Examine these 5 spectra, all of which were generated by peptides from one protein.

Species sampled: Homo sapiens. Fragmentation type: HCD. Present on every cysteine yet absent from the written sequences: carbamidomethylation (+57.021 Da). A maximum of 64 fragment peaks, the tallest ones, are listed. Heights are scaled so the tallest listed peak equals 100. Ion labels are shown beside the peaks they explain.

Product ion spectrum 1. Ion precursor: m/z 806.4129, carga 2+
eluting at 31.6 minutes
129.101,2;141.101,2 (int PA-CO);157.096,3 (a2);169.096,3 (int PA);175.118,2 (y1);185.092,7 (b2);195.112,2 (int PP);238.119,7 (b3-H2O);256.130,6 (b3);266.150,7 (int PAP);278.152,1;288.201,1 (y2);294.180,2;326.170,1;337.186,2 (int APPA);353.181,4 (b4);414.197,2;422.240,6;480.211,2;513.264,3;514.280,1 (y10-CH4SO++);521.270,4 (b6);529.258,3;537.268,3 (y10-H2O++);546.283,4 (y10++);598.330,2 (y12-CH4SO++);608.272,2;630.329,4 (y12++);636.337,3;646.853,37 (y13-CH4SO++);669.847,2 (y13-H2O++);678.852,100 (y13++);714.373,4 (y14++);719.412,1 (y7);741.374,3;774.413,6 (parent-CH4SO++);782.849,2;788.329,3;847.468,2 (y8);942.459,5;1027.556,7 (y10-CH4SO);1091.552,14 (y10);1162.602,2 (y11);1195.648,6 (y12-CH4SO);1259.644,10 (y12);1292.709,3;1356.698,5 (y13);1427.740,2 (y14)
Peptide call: SPAPPAPM(ox)QSISSGIR, probability 0.99

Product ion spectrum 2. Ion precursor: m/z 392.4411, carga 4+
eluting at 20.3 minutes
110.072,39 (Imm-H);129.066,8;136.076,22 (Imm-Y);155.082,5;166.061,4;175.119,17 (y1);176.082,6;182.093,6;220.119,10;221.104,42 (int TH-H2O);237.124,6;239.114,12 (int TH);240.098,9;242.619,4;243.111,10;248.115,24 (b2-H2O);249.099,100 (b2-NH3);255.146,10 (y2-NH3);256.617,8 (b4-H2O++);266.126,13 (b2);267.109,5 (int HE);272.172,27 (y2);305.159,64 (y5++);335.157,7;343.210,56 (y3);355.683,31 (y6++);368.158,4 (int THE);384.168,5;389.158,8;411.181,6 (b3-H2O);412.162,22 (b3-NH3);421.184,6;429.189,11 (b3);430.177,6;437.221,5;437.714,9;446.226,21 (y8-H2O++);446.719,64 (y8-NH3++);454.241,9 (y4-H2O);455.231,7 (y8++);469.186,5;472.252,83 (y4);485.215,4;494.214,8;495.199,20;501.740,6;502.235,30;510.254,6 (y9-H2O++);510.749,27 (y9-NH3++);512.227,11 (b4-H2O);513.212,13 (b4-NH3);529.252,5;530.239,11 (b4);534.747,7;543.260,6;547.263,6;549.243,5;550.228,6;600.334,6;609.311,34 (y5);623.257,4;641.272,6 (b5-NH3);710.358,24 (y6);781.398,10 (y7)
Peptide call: QHYTQQATHEAPR, probability 0.99

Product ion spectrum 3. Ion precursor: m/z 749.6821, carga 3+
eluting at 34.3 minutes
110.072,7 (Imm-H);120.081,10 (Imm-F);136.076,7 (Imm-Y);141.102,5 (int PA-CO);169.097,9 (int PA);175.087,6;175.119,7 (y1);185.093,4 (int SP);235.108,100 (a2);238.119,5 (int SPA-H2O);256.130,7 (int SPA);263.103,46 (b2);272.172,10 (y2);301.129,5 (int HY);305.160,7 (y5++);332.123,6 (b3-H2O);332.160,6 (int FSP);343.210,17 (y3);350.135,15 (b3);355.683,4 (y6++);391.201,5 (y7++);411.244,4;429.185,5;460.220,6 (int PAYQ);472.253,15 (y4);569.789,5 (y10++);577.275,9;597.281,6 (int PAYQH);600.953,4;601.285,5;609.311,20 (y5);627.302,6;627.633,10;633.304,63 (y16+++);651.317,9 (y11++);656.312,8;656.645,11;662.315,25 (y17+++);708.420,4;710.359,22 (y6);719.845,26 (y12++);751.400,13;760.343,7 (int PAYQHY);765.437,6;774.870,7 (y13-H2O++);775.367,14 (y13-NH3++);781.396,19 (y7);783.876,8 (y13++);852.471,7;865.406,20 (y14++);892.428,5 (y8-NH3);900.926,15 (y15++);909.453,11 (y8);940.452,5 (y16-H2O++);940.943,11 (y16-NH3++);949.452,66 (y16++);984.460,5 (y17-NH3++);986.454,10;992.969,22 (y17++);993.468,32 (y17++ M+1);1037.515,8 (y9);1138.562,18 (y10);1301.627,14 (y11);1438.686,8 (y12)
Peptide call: N(deam)FSPAYQHYTQQATHEAPR, probability 0.99

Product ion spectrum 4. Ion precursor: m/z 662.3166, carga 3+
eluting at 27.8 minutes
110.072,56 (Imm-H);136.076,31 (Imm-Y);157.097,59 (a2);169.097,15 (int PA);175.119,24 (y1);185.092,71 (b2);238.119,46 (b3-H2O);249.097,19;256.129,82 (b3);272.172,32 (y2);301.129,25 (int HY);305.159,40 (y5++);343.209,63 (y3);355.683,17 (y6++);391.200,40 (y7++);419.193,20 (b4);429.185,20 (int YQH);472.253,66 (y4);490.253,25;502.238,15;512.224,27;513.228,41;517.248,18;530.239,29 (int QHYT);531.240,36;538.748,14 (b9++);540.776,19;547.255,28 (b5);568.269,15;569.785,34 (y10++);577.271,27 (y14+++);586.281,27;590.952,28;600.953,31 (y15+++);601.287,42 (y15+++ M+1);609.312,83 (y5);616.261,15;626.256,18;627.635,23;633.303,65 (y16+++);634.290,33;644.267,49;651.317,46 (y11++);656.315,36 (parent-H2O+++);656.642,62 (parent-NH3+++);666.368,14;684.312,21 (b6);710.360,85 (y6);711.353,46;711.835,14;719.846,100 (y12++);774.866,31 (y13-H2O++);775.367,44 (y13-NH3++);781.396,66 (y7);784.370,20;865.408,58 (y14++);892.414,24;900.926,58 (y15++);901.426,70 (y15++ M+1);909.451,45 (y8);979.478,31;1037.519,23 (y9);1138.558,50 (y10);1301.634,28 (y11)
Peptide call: SPAYQHYTQQATHEAPR, probability 0.99

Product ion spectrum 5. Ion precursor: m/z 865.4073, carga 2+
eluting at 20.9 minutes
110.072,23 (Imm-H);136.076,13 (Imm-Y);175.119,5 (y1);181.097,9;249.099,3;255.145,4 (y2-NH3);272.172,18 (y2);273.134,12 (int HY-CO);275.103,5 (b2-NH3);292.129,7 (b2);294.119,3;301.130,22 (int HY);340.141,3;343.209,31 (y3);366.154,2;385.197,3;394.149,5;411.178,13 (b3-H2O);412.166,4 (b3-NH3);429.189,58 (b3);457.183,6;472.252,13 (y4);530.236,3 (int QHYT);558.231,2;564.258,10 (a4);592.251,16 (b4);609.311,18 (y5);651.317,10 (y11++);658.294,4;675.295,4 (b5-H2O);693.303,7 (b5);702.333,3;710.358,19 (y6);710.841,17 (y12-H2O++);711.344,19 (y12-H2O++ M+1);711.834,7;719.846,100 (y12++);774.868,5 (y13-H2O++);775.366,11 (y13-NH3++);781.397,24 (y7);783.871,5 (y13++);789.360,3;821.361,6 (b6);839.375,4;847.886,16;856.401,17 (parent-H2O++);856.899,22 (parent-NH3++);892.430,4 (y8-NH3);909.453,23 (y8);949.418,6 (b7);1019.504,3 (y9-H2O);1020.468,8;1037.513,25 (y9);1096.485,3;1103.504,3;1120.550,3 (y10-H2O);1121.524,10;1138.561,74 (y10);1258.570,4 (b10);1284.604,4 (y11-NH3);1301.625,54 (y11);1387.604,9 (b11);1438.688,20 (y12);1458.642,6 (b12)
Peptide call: YQHYTQQATHEAPR, probability 0.99

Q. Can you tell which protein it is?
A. Transmembrane protein 184A (TMEM184A, Q6ZMB5).

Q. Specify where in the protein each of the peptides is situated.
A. SPAPPAPMQSISSGIR (336-351), NFSPAYQHYTQQATHEAPR (366-384), SPAYQHYTQQATHEAPR (368-384), YQHYTQQATHEAPR (371-384), QHYTQQATHEAPR (372-384).

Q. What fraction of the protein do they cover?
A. 35 of 413 residues (8%).